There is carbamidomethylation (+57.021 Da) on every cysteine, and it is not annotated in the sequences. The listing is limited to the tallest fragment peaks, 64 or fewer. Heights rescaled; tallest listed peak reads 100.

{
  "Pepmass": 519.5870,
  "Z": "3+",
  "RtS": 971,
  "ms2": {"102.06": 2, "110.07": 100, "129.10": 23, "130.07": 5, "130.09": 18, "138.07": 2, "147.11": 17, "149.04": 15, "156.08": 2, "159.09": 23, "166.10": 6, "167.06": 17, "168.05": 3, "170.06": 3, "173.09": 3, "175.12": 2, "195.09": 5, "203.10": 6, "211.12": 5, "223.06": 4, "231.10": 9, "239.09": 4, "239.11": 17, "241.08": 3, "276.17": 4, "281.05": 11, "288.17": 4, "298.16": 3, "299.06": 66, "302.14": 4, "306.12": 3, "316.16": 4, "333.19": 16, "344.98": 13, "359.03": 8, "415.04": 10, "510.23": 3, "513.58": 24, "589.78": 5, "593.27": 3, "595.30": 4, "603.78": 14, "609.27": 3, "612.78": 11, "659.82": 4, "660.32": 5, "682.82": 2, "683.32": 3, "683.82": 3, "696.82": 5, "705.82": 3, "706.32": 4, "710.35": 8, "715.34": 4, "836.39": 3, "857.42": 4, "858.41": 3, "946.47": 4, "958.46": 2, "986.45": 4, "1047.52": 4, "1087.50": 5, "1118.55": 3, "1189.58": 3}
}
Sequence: unknown
Neutral mass: 1555.739 Da

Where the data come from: Derived from Homo sapiens. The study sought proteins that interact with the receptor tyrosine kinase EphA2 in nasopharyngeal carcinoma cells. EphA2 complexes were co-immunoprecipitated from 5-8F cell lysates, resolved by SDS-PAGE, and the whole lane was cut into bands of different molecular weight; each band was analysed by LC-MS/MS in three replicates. The protein sample was treated with trypsin for digestion. Tandem mass spectra were obtained on Q Exactive by means of HCD fragmentation.